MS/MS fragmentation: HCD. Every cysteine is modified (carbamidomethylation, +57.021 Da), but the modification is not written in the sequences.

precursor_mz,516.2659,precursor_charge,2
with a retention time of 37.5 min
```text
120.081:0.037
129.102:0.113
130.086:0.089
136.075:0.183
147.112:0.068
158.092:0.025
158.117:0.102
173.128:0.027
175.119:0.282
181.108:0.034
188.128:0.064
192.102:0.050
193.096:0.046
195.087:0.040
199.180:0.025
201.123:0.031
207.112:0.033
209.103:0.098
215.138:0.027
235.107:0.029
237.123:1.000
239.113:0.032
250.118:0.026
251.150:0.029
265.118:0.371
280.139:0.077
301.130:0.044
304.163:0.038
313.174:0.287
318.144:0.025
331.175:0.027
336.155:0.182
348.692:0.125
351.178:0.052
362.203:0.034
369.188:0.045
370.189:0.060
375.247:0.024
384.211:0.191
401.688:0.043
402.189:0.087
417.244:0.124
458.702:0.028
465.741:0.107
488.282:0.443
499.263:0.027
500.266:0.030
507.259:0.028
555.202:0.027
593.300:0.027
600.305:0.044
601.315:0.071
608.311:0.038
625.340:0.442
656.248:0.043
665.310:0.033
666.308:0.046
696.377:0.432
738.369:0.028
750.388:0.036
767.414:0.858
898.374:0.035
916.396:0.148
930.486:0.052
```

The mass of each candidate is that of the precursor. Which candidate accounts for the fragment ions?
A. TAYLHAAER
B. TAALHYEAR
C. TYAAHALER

Choice C (TYAAHALER). Ion matches (b and y): 7 for A, 3 for B and 14 for C.

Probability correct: 99%
Ion assignments:
| m/z | ion |
|---|---|
| 237.123 | a2 |
| 767.414 | y7 |
| 488.282 | y4 |
| 625.340 | y5 |
| 696.377 | y6 |
| 265.118 | b2 |
| 313.174 | y5++ |
| 175.119 | y1 |
| 384.211 | y7++ |
| 136.075 | Imm-Y |
| 336.155 | b3 |
| 348.692 | y6++ |
| 417.244 | y3 |
| 465.741 | y8++ |
| 209.103 | AH internal |
| 280.139 | AAH internal |
| 351.178 | AAHA internal |
| 930.486 | y8 |
| 304.163 | y2 |
| 608.311 | y5-NH3 |
| 750.388 | y7-NH3 |
| 181.108 | AH-CO internal |
| 207.112 | YA-CO internal |
| 235.107 | YA internal |
| 507.259 | precursor-H2O++ |
| 318.144 | b3-H2O |
| 158.092 | y1-NH3 |